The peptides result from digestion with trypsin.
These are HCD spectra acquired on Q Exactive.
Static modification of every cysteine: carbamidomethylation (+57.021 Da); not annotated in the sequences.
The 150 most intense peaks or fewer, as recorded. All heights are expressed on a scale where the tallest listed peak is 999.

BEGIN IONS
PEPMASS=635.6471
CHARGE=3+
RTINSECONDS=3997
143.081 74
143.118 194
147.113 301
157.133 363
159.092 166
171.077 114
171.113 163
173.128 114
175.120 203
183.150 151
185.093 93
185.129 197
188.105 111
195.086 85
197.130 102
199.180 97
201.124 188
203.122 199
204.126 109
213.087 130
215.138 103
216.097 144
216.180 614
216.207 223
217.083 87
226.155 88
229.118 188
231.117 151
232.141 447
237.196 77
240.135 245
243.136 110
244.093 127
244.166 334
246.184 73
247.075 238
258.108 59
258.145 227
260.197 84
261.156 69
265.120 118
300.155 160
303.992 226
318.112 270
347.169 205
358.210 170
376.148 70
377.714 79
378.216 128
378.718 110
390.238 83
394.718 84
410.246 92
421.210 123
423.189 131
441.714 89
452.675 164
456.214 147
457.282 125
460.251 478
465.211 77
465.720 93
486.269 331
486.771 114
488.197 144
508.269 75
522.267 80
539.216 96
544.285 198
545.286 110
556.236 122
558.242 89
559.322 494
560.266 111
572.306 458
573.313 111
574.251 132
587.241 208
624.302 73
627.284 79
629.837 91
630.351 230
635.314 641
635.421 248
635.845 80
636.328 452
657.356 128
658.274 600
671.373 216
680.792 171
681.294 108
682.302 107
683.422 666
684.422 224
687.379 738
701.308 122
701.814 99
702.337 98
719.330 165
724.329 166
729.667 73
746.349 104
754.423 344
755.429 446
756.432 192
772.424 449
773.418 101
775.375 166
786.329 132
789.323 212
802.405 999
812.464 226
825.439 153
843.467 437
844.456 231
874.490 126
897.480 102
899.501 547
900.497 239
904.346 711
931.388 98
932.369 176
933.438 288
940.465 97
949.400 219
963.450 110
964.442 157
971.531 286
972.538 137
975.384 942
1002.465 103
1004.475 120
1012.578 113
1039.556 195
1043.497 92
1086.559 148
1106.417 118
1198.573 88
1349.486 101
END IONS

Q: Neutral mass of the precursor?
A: The value is 1903.919 Da, the product of (m/z − 1.00728) and 3.

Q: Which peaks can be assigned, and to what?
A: 147.11 = y1 | 188.11 = a2 | 216.10 = b2 | 226.16 = y2-H2O | 244.17 = y2 | 358.21 = y3 | 377.71 = y7-H2O²⁺ | 457.28 = y4 | 556.24 = b6-H2O | 572.31 = y5 | 573.31 = y5 M+1 | 574.25 = b6 | 671.37 = y6 | 754.42 = y7-H2O | 772.42 = y7 | 786.33 = b8 | 825.44 = y8-H2O | 843.47 = y8 | 931.39 = b9-H2O | 932.37 = b9-NH3 | 949.40 = b9

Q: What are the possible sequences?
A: NTGTEAPDYLATVDVNPK
Est. probability: 99%
Probably mixed in: RDAEDAMDAMDGAVLDGR (3+, m/z 636.61): 175.12 = y1 | 232.14 = y2 | 347.17 = y3 | 460.25 = y4 | 559.32 = y5 | 587.24 = b5 | 687.38 = y7 | 789.32 = b7 | 802.41 = y8 | 904.35 = b8 | 975.38 = b9